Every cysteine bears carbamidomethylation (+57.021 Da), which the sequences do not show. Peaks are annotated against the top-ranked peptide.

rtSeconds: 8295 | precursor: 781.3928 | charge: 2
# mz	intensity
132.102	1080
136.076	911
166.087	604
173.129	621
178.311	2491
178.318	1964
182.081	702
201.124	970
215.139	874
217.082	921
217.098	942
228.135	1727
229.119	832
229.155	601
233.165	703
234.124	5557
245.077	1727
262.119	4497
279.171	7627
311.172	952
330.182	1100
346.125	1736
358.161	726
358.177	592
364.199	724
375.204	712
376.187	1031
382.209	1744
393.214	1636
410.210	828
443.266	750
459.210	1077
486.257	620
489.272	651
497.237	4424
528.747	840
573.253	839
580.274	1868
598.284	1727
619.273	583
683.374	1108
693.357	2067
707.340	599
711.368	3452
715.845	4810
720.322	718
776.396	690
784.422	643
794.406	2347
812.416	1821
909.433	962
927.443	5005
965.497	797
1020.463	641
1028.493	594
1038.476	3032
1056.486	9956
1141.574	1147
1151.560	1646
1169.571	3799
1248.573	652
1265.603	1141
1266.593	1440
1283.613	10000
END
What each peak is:
132.102	y1
279.171	y2
393.214	y3
311.172	b3
382.209	b4
497.237	b5
598.284	b6
711.368	b7
812.416	b8
927.443	b9
1056.486	b10
528.747	b10^2+
1169.571	b11
1283.613	b12
715.845	b13^2+
375.204	y3-H2O
376.187	y3-NH3
489.272	y4-NH3
364.199	b4-H2O
580.274	b6-H2O
693.357	b7-H2O
794.406	b8-H2O
909.433	b9-H2O
1038.476	b10-H2O
1151.560	b11-H2O
1265.603	b12-H2O
1266.593	b12-NH3
683.374	a7
784.422	a8
1028.493	a10
1141.574	a11
215.139	internal TL
217.082	internal DT
228.135	internal IN
234.124	internal NF-CO
245.077	internal DE
262.119	internal NF
346.125	internal TDE
358.161	internal DEI
459.210	internal LTDE
Plausible peptides:
* [-17.0265]-QAKADTLTDEINFL - near certain
Chemical formula: C69H108N16O25
Theoretical neutral mass: 1560.7672 Da
Precursor mass error: +2.5 ppm
Explained intensity: 83%
Measured neutral mass: 1560.771 Da
Order not fixed by the main ion series: Q1-K3

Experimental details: Derived from Homo sapiens. Protease: chymotrypsin. The peptide ions were fragmented by HCD.